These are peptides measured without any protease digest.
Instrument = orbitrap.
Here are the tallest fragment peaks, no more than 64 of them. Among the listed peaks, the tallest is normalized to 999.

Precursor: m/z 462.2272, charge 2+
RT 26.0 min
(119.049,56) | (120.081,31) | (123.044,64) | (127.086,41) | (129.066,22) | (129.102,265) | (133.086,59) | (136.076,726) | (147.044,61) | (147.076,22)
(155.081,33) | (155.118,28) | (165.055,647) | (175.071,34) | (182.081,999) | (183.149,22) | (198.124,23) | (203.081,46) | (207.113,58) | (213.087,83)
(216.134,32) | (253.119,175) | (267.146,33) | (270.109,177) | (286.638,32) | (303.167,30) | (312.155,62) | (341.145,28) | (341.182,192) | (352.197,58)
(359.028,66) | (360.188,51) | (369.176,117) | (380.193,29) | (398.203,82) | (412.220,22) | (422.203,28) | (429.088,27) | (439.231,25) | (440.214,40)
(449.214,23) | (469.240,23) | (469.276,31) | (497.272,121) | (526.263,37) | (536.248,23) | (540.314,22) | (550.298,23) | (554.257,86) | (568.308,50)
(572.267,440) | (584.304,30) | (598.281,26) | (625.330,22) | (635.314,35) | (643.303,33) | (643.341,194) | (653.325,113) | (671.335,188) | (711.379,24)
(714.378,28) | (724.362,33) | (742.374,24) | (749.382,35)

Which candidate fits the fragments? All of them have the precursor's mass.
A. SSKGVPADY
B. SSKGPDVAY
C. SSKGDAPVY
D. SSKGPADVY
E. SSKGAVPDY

B
Count of matched b and y ions: 6 for A, 10 for B, 7 for C, 7 for D and 6 for E.

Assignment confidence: high
Fragment assignments: int(GP-CO) 127.086, immonium Y 136.076, a2 147.076, int(GP) 155.081, b2 175.071, y1 182.081, int(SK-H2O) 198.124, int(PD) 213.087, int(SK) 216.134, y2 253.119, int(GPD) 270.109, b6++ 286.638, b3 303.167, int(PDV) 312.155, b4 360.188, int(GPDV) 369.176, int(KGPD) 398.203, b5-H2O 439.231, b5-NH3 440.214, b6-H2O 554.257, b6 572.267, a7 643.341, b7-H2O 653.325, b7 671.335, a8 714.378, b8-H2O 724.362, b8 742.374, y7 749.382